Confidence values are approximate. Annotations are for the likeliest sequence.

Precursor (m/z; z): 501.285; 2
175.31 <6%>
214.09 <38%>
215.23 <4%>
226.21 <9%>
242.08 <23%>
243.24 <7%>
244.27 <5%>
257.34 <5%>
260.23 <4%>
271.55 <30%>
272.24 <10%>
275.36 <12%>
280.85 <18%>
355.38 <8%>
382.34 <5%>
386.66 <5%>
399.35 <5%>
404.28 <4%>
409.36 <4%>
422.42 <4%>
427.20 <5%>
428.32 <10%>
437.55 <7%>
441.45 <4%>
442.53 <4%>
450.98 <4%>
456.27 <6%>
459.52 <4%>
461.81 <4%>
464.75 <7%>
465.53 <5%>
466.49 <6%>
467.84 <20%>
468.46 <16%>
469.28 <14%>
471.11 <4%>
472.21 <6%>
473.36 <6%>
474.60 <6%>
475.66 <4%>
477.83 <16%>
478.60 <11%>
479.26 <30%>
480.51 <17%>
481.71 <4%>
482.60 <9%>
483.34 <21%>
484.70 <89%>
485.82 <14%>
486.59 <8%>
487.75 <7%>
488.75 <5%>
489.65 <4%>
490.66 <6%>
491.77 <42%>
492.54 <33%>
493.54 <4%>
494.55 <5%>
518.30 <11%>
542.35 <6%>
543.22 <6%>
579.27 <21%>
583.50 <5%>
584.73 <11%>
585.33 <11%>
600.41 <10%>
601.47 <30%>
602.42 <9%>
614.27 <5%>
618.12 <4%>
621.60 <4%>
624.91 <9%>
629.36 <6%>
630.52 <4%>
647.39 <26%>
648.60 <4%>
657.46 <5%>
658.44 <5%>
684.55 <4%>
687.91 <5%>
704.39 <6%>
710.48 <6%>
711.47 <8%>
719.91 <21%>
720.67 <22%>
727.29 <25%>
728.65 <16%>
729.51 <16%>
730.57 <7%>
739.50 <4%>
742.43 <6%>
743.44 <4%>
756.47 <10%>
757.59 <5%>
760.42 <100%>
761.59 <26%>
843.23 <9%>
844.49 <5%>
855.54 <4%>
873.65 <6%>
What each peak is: y6 = 760.42, a2 = 214.09, y5 = 647.39, y6 isotope = 761.59, b6 = 727.29, b2 = 242.08, y2 = 275.36, y4 = 518.30, b3 = 355.38, y5-H2O = 629.36, y7 = 873.65, y6-H2O = 742.43, y3 = 404.28
Call: [+57.0215]-ALLENEKK - 80%

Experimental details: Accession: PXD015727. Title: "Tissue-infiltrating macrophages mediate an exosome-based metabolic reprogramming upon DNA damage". Derived from Mus musculus. Sample details: run type: fraction series; material: bone marrow-derived macrophage conditioned medium; medium: serum-free medium; time: 24 hours culture; extract: SDS-PAGE gel slices, in-gel trypsin digest. Peptides were produced with trypsin as the protease. The experiment used LTQ Orbitrap as its mass spectrometer. Fragment m/z values are accurate only to about 0.5.